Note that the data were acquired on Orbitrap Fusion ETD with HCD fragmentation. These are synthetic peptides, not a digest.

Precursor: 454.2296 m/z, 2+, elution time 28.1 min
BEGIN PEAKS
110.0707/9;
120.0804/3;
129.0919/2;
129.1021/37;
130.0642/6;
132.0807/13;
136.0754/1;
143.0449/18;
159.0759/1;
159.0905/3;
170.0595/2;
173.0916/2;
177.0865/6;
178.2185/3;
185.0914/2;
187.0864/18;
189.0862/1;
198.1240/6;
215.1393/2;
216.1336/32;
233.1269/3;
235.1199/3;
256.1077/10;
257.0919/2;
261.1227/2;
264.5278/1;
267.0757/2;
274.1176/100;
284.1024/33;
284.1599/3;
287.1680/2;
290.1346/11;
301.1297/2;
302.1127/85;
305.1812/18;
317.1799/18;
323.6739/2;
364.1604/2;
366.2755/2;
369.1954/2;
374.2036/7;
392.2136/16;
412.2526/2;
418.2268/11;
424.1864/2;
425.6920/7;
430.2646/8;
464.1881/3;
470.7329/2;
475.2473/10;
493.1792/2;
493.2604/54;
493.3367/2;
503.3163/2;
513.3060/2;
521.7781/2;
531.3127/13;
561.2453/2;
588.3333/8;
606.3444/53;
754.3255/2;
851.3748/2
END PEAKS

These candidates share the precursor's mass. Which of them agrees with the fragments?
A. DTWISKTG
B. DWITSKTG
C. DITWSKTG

DWITSKTG (B). b and y ions matched in the spectrum: 3 for A, 6 for B and 3 for C.

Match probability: 0.99
Marked peaks: a2 at 274.12 | b2 at 302.11 | y5 at 493.26 | y6 at 606.34 | b2-H2O at 284.10 | SK internal at 216.13 | y3 at 305.18 | TSK internal at 317.18 | y4 at 392.21 | TSKT internal at 418.23 | y5-H2O at 475.25 | y6-H2O at 588.33 | ITSK internal at 430.26 | y4-H2O at 374.20 | SK-H2O internal at 198.12 | y2 at 177.09 | immonium W at 159.09 | IT internal at 215.14 | y3-H2O at 287.17 | TS internal at 189.09 | y2-H2O at 159.08